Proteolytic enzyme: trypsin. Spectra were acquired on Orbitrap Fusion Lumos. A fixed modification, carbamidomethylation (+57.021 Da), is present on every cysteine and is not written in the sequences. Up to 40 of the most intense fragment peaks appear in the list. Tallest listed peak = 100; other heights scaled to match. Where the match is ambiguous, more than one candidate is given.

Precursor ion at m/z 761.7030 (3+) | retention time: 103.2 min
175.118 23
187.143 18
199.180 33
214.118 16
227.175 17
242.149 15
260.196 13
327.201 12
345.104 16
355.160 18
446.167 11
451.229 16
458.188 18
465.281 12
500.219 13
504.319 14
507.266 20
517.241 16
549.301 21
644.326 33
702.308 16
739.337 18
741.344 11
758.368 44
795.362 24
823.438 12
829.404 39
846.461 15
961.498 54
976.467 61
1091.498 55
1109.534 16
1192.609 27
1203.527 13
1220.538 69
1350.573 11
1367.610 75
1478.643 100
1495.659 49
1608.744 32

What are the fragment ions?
{"y(1)": 175.118, "y(4)": 507.266, "y(5)": 644.326, "y(6)": 758.368, "y(7)": 829.404, "y(8)": 976.467, "y(9)": 1091.498, "y(10)": 1220.538, "y(11)": 1367.610, "y(12)": 1495.659, "y(13)": 1608.744, "b(10)": 1192.609, "y(6)-NH3": 741.344, "y(10)-NH3": 1203.527, "y(11)-NH3": 1350.573, "y(12)-NH3": 1478.643, "y(12)-H2O++": 739.337, "b(4)-NH3": 446.167, "internal-LI-CO": 199.180, "internal-NV": 214.118, "internal-LI": 227.175, "internal-IQ": 242.149, "internal-NVL": 327.201}

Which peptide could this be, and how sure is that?
  YGQNVLIQFEDFANHNAFR, probability 0.99

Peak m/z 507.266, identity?
m/z 507.266 is identified as y(4), representing the last 4 residues (NAFR), charge 1+.

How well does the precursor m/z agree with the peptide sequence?
Taking 761.7029 as the calculated m/z, the error equals +0.1 ppm.

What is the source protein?
Malic enzyme (g.38905, A0A1B6G2L6, Cuerna arida), residues 313 to 331 (other genes whose proteins hold it: 2).

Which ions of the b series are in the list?
b10.